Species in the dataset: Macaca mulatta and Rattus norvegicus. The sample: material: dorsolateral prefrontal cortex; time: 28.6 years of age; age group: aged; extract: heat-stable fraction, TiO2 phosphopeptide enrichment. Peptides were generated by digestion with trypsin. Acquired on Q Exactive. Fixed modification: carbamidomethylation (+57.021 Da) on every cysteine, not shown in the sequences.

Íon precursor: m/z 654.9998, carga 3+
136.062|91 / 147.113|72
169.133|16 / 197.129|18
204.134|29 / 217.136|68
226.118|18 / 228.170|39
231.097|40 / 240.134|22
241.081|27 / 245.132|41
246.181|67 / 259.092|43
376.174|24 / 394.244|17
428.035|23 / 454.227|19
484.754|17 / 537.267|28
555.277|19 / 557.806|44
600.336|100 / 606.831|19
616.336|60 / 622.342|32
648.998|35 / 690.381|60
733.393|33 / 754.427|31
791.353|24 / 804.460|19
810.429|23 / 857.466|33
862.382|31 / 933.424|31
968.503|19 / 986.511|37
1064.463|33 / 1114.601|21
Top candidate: EEVKS[Phospho]PVKEEKPQEVK
Probability correct: 99%
Mods: phosphorylation on S5
Formula: C82H140N21O32P
Calculated monoisotopic mass: 1961.9711 Da
Mass error: +3.3 ppm
Backbone bonds with an ion: 7 of 15
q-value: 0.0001
Measured neutral mass: 1961.978 Da
Explained peaks: 600.34 (y5+), 147.11 (y1+), 246.18 (y2+), 690.38 (y12-H3PO4++), 557.81 (y9++), 259.09 (b2+), 231.10 (a2+), 228.17 (y2-H2O+), 986.51 (y8+), 649.00 (precursor-H2O+++), 857.47 (y7+), 622.34 (precursor-H3PO4+++), 754.43 (y13-H3PO4++), 241.08 (b2-H2O+), 1114.60 (y9+), 968.50 (y8-H2O+), 454.23 (int(PQEV)), 555.28 (b5-H3PO4+), 226.12 (int(PQ)), 197.13 (int(PV)), 484.75 (y8-H2O++), 169.13 (int(PV-CO))